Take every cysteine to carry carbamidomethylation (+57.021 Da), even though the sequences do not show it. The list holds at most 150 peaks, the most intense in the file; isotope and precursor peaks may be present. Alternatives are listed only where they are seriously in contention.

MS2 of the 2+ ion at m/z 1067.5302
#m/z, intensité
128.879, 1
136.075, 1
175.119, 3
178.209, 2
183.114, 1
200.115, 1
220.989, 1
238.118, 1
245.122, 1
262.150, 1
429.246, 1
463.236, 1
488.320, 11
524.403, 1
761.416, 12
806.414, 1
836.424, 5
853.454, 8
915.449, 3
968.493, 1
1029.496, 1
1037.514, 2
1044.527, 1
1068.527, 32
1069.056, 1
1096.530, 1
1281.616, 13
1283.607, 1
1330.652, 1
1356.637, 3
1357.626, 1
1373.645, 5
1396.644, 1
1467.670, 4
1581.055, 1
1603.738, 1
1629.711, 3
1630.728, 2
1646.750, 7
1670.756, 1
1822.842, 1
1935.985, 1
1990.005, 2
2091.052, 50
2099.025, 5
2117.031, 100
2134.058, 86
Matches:
1. (carb)-RLPSAVADNAGYDSADLISR	speculative, 35%
Measured neutral mass: 2133.046 Da
Peak identities: [(136.075, "Y immonium"), (175.119, "y1"), (200.115, "b1"), (245.122, "y2-NH3"), (262.150, "y2"), (488.320, "y4"), (761.416, "y7"), (836.424, "b8-NH3"), (853.454, "b8"), (1096.530, "y10"), (1281.616, "y12"), (1373.645, "b13"), (1396.644, "y13"), (1467.670, "y14"), (1629.711, "b16-NH3"), (1630.728, "b16-NH3 isotope"), (1646.750, "b16"), (2134.058, "parent")]

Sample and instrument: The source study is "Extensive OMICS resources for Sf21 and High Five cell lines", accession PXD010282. The study's record names Spodoptera frugiperda and Trichoplusia ni. Sample details: strain: High Five; material: cells; extract: tryptic peptides, high pH reversed-phase prefractionated; method: MaxQuant Andromeda peak list, HCD FTMS. Protein digestion was performed with trypsin. These are deconvoluted peaks, so an ion of higher charge, the precursor included, can appear at its 1+ m/z.